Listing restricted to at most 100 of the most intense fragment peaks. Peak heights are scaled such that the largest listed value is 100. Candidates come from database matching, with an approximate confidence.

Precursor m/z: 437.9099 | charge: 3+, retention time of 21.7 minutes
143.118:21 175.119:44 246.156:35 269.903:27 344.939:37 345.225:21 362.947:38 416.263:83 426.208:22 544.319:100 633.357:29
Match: GATHSSKVQAVAR - fairly confident
Modifications: none | Monoisotopic mass: 1310.7055 Da | Matched intensity: 62% | Cleavages seen: 5 of 12 | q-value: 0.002 | Source protein: Nucleoporin NUP188 (NUP188, A0A9L0RLN4) | Order not shown by the fragments: G1-V8
Assigned peaks:
* 175.119 = y1+
* 246.156 = y2+
* 345.225 = y3+
* 416.263 = y4+
* 544.319 = y5+

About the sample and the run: Organism of origin: Equus caballus. Proteins were proteolysed with trypsin. Fragmentation = HCD.